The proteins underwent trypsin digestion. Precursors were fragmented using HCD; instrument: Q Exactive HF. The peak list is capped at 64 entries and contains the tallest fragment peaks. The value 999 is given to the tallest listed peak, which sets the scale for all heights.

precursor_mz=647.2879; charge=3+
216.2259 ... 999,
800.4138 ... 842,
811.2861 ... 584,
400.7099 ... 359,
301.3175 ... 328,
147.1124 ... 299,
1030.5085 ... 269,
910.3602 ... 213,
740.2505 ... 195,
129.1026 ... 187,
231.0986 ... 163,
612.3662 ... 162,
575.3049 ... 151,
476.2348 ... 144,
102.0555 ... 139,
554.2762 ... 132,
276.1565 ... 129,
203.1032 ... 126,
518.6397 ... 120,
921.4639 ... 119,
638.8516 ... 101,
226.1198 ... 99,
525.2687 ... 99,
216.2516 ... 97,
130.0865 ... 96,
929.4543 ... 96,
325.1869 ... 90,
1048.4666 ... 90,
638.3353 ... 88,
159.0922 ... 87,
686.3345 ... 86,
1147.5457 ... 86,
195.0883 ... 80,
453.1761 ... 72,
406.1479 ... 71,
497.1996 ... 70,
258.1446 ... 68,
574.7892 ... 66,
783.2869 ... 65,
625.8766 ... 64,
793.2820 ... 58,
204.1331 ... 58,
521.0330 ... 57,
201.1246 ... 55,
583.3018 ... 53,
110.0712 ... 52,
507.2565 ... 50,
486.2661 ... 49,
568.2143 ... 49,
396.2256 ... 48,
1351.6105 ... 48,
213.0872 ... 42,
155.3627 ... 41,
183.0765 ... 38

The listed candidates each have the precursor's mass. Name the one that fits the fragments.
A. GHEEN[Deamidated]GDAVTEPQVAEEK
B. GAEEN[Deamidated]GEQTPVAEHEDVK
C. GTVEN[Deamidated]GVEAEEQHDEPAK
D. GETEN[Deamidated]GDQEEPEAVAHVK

GHEEN[Deamidated]GDAVTEPQVAEEK, labeled A. Matched b and y ion counts: 15 for A, 1 for B, 2 for C and 1 for D.

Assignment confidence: fairly confident, 95%
Labelled peaks: 102.06 (imm E) | 110.07 (imm H) | 129.10 (y1-H2O) | 130.09 (y1-NH3) | 147.11 (y1) | 195.09 (b2) | 201.12 (internal-VT) | 203.10 (y3^2) | 213.09 (internal-TE-H2O) | 226.12 (internal-PQ) | 231.10 (internal-TE) | 258.14 (y2-H2O) | 276.16 (y2) | 325.19 (internal-PQV) | 396.23 (internal-PQVA) | 400.71 (y7^2) | 406.15 (b8^2) | 453.18 (b4) | 476.23 (y4) | 497.20 (b10-H2O^2) | 525.27 (internal-PQVAE) | 575.30 (y5) | 686.33 (y6-NH3) | 740.25 (b7) | 793.28 (b8-H2O) | 800.41 (y7) | 811.29 (b8) | 910.36 (b9) | 929.45 (y8) | 1030.51 (y9)